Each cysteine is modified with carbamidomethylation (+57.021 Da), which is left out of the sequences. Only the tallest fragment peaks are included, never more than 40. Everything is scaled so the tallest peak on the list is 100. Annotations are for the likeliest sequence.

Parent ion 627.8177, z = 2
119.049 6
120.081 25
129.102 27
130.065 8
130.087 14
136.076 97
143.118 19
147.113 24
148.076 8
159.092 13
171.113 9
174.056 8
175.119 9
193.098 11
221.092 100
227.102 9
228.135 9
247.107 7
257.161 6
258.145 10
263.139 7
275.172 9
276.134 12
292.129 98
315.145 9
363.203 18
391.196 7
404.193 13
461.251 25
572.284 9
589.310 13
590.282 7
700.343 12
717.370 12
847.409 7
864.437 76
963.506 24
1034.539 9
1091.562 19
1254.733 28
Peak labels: imm F at 120.081, y1-H2O at 129.102, y1-NH3 at 130.087, imm Y at 136.076, int AV-CO at 143.118, y1 at 147.113, imm W at 159.092, int AV at 171.113, a2 at 193.098, b2 at 221.092, int GAV at 228.135, y2-H2O at 257.161, y2-NH3 at 258.145, y2 at 275.172, int FQ at 276.134, b3 at 292.129, int QW at 315.145, a4 at 363.203, b4 at 391.196, int FQQ at 404.193, y3 at 461.251, y4-NH3 at 572.284, y4 at 589.310, y5-NH3 at 700.343, y5 at 717.370, y6-NH3 at 847.409, y6 at 864.437, y7 at 963.506, y8 at 1034.539, y9 at 1091.562
Call: YGAVFQQWQK (confident)
Modifications: none; Elemental formula: C60H83N15O15; Theoretical neutral mass: 1253.6193 Da; Precursor mass error: +1.2 ppm; Explained intensity: 88%; Cleavages seen: 9 of 9; Protein: 2-carboxy-D-arabinitol-1-phosphatase (BRADI_4g39570v3, I1ITE0); Protein positions: 149-158; Species: Brachypodium distachyon; Neutral mass: 1253.621 Da

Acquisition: Sample source (organism): Brachypodium distachyon. Recorded for this sample: material: leaf; health: healthy; extract: co-immunoprecipitation eluate, in-gel trypsin digest. Cleavage enzyme: trypsin. MS instrument: Q Exactive HF. Fragment peaks have been charge-reduced to 1+ wherever their charge could be determined.